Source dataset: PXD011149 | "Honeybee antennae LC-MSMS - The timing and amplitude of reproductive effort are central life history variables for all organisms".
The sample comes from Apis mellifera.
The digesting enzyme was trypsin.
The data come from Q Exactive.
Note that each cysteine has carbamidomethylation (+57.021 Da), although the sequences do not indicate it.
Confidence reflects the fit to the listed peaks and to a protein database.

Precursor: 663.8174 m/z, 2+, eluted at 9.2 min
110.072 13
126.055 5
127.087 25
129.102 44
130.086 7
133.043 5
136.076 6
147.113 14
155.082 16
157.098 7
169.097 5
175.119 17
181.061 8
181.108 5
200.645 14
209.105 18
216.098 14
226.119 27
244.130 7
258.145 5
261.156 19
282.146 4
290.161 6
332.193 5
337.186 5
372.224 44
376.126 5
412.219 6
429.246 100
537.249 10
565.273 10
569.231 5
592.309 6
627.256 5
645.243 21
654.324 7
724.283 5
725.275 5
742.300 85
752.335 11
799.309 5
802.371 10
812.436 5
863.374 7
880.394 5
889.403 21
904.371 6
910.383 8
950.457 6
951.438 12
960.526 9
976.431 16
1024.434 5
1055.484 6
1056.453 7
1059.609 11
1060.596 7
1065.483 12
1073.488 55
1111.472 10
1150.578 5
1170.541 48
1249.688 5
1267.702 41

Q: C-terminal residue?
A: K, that is, lysine.

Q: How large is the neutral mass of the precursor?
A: That works out to 1325.620 Da: (m/z − 1.00728) × 2.

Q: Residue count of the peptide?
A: A total of 14 residues.

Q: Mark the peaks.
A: 147.113 is y1 +K, 261.156 is y2 +N, 332.193 is y3 +A, 429.246 is y4 +P, 802.371 is y8, 889.403 is y9 +S, 976.431 is y10 +S, 1073.488 is y11 +P, 537.249 is y11++, 1170.541 is y12 +P, 157.098 is b2 +VG, 130.086 is y1-NH3, 244.130 is y2-NH3, 412.219 is y4-NH3, 1055.484 is y11-H2O, 1056.453 is y11-NH3, 129.102 is a2, 127.087 is int(GP-CO), 155.082 is int(GP), 169.097 is int(PA), 282.146 is int(PPS)

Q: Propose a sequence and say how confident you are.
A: VGPPSSGNSDPANK (almost certain, 99%)
Likely interfering peptide: SQCAQCGYPQK, 2+, precursor 663.78. Ions: 216.098 is b2, 372.224 is y3, 592.309 is y5, 880.394 is y7, 951.438 is y8, 1111.472 is y9